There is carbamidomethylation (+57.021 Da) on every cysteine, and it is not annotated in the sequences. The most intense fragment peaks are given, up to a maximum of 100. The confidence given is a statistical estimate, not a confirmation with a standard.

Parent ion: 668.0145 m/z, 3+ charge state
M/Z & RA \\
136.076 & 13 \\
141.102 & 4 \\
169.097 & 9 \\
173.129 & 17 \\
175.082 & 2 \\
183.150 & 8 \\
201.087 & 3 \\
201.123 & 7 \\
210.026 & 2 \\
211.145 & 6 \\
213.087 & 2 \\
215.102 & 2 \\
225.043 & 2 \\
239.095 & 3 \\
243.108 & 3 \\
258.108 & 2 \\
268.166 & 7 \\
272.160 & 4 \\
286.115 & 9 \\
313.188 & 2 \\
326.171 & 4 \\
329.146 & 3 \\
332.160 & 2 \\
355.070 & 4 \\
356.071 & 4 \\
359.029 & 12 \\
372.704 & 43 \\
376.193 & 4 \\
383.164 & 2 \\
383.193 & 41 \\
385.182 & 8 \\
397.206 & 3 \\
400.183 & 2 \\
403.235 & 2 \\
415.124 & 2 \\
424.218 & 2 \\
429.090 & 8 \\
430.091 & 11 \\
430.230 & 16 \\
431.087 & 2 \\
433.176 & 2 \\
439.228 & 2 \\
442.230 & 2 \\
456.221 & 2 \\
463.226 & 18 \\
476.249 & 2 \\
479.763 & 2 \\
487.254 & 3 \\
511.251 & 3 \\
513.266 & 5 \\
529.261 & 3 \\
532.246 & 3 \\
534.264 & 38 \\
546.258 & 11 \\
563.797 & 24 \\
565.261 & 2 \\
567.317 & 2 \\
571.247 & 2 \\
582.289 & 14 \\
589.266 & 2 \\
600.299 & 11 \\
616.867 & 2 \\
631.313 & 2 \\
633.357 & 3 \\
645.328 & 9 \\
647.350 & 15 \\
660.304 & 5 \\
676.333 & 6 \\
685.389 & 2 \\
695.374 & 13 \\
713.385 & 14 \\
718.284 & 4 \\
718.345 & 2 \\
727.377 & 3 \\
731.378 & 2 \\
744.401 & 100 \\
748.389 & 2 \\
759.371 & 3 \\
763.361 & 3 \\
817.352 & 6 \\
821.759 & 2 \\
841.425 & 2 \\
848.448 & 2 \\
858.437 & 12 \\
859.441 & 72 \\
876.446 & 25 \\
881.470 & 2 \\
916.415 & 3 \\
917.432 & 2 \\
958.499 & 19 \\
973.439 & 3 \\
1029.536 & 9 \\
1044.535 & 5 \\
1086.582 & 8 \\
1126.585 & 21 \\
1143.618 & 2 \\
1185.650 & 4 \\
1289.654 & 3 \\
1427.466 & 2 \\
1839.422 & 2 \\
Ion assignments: y3 +NSR (376.19), y4 +S (463.23), y5 +A (534.26), y6 +L (647.35), y7 +P (744.40), y7^2 (372.70), y9 +VD (958.50), y10 +A (1029.54), y11 +P (1126.59), y11^2 (563.80), y12 +Y (1289.65), y12^2 (645.33), b2 +SL (201.12), b3 +A (272.16), b5 +EQ (529.26), b6 +A (600.30), b7 +L (713.39), b8 +Y (876.45), b10 +PA (1044.54), y7-NH3 (727.38), b4-H2O (383.19), b5-H2O (511.25), b6-H2O (582.29), b7-H2O (695.37), b8-H2O (858.44), a2 (173.13), a7 (685.39), a8 (848.45), internal-PA-CO (141.10), internal-PA (169.10), internal-PL-CO (183.15), internal-AE (201.09), internal-PL (211.15), internal-DP (213.09), internal-VD (215.10), internal-EQ (258.11), internal-PAV (268.17), internal-QAL (313.19), internal-DPL (326.17), internal-AEQ (329.15), internal-YPA (332.16), internal-DPLA (397.21), internal-AEQA (400.18), internal-LAEQ (442.23), internal-QALY (476.25), imm(Y) (136.08)
Peptide call: SLAEQALYPAVDPLASNSR 0.99
Mods: none | Chemical formula: C87H140N24O30 | Calculated mass: 2001.0167 Da | Explained intensity: 67% | Cleavages seen: 13 of 18 | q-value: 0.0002 | Protein: ATP synthase subunit beta (atpD, Q3ZZT7) | Protein positions: 326-344 | Organism: Dehalococcoides mccartyi | Precursor neutral mass: 2001.022 Da | Residues the ladder does not order: S1-L2, E4-Q5, V11-D12, N17-R19

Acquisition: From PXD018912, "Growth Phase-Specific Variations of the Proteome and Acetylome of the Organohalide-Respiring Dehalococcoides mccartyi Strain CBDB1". Species sampled: Dehalococcoides mccartyi CBDB1. Conditions of this sample: strain: CBDB1; material: cells; medium: carbonate-buffered synthetic medium with acetate, hydrogen and 1,2,3-trichlorobenzene. The digestion used trypsin.